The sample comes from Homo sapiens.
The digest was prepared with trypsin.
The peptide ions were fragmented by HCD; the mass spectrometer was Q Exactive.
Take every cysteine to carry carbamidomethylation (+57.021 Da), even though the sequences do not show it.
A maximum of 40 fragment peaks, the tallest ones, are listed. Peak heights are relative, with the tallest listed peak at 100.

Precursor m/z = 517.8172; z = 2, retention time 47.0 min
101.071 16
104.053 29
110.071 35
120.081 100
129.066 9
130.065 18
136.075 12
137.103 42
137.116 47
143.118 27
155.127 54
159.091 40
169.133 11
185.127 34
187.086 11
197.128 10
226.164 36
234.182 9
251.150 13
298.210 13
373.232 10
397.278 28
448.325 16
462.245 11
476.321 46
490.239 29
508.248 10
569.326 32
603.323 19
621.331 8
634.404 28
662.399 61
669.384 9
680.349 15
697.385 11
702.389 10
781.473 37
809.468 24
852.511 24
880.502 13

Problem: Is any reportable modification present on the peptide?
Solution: The answer is yes: a heavy SILAC label on R1 and a heavy SILAC label on K8.

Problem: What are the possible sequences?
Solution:
1. R[+10.0083]LPVWFAK[+8.0142] 99%

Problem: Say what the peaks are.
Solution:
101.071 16 unknown
104.053 29 unknown
110.071 35 unknown
120.081 100 F immonium
129.066 9 unknown
130.065 18 unknown
136.075 12 unknown
137.103 42 unknown
137.116 47 y1-18
143.118 27 unknown
155.127 54 y1
159.091 40 W immonium
169.133 11 unknown
185.127 34 unknown
187.086 11 unknown
197.128 10 unknown
226.164 36 y2
234.182 9 unknown
251.150 13 unknown
298.210 13 unknown
373.232 10 y3
397.278 28 unknown
448.325 16 a4
462.245 11 unknown
476.321 46 b4
490.239 29 unknown
508.248 10 unknown
569.326 32 unknown
603.323 19 unknown
621.331 8 unknown
634.404 28 a5
662.399 61 b5
669.384 9 unknown
680.349 15 unknown
697.385 11 unknown
702.389 10 unknown
781.473 37 a6
809.468 24 b6
852.511 24 a7
880.502 13 b7